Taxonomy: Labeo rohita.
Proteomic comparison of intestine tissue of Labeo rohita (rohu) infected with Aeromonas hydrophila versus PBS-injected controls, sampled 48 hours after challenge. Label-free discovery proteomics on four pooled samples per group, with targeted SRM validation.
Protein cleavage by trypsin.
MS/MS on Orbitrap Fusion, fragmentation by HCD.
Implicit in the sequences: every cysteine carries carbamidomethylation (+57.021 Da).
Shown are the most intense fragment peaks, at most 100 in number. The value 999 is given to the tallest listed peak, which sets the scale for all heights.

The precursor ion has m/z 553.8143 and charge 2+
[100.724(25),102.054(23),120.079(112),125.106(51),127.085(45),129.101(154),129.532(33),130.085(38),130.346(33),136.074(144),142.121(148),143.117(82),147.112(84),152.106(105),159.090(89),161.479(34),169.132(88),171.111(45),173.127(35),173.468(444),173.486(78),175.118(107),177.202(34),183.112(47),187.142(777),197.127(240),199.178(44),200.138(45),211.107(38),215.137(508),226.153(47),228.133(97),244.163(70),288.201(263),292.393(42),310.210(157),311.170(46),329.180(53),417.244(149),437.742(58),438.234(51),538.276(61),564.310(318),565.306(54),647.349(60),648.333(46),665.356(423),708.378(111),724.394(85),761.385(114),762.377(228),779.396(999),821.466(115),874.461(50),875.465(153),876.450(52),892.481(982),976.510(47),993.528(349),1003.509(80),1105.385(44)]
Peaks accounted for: 175.118 y1 +R | 288.201 y2 +L | 417.244 y3 +E | 564.310 y4 +F | 665.356 y5 +T | 779.396 y6 +N | 892.481 y7 +L | 993.528 y8 +T | 215.137 b2 +LT | 647.349 y5-H2O | 648.333 y5-NH3 | 761.385 y6-H2O | 762.377 y6-NH3 | 437.742 y7-H2O(2+) | 438.234 y7-NH3(2+) | 976.510 y8-NH3 | 197.127 b2-H2O | 310.210 b3-H2O | 187.142 a2 | 200.138 internal-LN-CO | 228.133 internal-LN | 311.170 internal-TLN-H2O | 329.180 internal-TLN | 102.054 imm(E) | 120.079 imm(F)
Rank 1: LTLNTFELR, 99%
Modified residues: none; Elemental formula: C50H83N13O15; Calculated monoisotopic mass: 1105.6132 Da; Mass error: +0.8 ppm; Matched intensity: 68%; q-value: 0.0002; Neutral mass: 1105.614 Da; Order not shown by the fragments: none